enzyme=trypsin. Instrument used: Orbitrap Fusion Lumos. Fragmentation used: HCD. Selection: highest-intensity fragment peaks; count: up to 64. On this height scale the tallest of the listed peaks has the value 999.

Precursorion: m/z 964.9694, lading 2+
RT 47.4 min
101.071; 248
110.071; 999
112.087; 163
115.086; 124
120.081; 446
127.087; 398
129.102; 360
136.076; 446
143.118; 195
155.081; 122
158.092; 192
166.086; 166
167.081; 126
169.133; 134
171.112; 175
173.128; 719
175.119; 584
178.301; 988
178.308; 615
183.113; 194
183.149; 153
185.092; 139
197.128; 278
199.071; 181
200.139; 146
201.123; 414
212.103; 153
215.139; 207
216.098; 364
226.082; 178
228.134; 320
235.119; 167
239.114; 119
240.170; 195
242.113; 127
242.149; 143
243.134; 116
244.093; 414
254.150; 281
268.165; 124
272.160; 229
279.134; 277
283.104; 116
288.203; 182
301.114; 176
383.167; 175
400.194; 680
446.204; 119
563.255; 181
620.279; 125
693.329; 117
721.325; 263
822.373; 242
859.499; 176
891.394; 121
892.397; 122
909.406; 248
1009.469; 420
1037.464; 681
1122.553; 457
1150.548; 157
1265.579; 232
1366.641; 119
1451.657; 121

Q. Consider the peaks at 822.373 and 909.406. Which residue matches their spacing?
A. Here the gap is 87.033, a match for serine (S) with its residue mass of 87.032.

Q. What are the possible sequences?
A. RQDYGTTSQINEGLTVF
Estimated probability: 99%

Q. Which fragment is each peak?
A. {"101.071": "imm. Q", "112.087": "imm. R-NH3", "120.081": "imm. F", "136.076": "imm. Y", "166.086": "y1", "254.150": "GLT-H2O internal", "272.160": "GLT internal", "283.104": "NEG-H2O internal", "301.114": "NEG internal", "383.167": "b3-NH3", "400.194": "b3", "446.204": "b8-H2O++", "563.255": "b4", "620.279": "b5", "693.329": "a6", "721.325": "b6", "822.373": "b7", "891.394": "b8-H2O", "892.397": "b8-H2O isotope", "909.406": "b8", "1009.469": "a9", "1037.464": "b9", "1122.553": "a10", "1150.548": "b10"}